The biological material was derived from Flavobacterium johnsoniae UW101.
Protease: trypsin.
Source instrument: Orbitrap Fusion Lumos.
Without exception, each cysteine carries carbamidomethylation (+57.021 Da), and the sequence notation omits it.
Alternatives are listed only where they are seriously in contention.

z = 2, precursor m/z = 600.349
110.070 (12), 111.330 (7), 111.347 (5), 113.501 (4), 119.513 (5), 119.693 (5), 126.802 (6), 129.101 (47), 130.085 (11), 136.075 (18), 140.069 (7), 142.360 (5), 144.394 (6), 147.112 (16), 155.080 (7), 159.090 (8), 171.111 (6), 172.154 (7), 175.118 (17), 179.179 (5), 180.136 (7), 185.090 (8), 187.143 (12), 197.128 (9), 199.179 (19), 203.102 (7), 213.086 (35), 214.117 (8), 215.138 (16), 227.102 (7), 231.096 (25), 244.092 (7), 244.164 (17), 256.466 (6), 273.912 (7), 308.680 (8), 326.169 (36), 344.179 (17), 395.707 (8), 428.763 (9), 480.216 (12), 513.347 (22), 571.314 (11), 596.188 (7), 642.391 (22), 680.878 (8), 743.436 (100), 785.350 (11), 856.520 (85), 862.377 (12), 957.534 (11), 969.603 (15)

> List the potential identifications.
- ETILTELRPK	secure, 99%

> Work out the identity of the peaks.
y6 (743.44); y7 (856.52); y1-H2O (129.10); b3-H2O (326.17); b2-H2O (213.09); b2 (231.10); y4 (513.35); y5 (642.39); y2 (244.16); b3 (344.18); y1 (147.11); internal TI (215.14); y8 (969.60); internal TI-CO (187.14); y1-NH3 (130.09); internal TI-H2O (197.13); y7++ (428.76); a2 (203.10)

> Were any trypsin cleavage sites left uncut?
No site was missed.